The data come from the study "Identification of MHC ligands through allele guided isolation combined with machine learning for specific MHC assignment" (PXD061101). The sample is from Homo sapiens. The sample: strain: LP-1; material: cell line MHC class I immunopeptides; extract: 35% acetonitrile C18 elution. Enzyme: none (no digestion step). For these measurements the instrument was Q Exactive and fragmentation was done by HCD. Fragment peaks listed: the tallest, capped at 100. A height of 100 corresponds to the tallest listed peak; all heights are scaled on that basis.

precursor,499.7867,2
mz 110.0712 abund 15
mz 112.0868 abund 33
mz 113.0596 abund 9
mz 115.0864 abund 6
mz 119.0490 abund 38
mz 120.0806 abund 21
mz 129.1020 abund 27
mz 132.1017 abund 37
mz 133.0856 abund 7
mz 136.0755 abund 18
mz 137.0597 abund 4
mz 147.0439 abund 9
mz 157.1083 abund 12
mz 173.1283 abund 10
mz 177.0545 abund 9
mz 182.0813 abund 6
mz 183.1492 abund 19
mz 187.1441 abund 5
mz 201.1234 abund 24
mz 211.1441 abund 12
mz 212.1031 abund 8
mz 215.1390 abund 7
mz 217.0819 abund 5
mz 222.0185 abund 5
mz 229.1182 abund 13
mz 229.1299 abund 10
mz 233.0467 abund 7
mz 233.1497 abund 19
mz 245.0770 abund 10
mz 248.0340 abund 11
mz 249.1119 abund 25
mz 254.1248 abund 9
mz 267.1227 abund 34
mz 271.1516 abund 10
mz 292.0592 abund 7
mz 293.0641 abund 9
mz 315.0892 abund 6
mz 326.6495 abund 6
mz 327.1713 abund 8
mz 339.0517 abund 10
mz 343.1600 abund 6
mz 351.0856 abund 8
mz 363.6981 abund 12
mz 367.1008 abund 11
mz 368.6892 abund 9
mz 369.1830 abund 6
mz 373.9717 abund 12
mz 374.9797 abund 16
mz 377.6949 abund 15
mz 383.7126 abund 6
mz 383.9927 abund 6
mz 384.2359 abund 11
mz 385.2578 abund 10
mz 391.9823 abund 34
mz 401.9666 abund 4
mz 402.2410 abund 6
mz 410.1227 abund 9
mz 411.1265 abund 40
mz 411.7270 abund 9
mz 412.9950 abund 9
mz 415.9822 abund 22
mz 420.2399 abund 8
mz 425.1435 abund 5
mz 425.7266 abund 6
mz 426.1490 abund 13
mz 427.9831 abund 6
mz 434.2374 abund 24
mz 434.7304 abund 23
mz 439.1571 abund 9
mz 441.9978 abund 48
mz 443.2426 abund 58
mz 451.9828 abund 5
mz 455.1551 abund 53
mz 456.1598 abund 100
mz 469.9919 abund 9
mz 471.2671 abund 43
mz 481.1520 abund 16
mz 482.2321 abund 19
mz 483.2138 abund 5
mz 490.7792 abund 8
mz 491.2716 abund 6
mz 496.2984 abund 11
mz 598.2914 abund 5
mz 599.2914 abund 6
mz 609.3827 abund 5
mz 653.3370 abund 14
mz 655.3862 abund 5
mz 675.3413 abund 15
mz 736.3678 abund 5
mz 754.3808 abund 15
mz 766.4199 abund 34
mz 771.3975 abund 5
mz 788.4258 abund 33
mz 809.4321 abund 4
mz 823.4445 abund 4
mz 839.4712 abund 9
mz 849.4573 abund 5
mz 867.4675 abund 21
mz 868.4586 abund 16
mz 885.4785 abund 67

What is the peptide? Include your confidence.
  LPIRDGNTL	secure, 99%

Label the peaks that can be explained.
132.1017 -> y1+ | 233.1497 -> y2+ | 675.3413 -> y6+ | 788.4258 -> y7+ | 885.4785 -> y8+ | 443.2426 -> y8++ | 211.1441 -> b2+ | 766.4199 -> b7+ | 383.7126 -> b7++ | 867.4675 -> b8+ | 434.2374 -> b8++ | 215.1390 -> y2-H2O+ | 771.3975 -> y7-NH3+ | 868.4586 -> y8-NH3+ | 434.7304 -> y8-NH3++ | 849.4573 -> b8-H2O+ | 425.7266 -> b8-NH3++ | 183.1492 -> a2+ | 839.4712 -> a8+ | 490.7792 -> precursor-H2O++ | 491.2716 -> precursor-NH3++ | 653.3370 -> int(PIRDGN) | 112.0868 -> imm(R-NH3)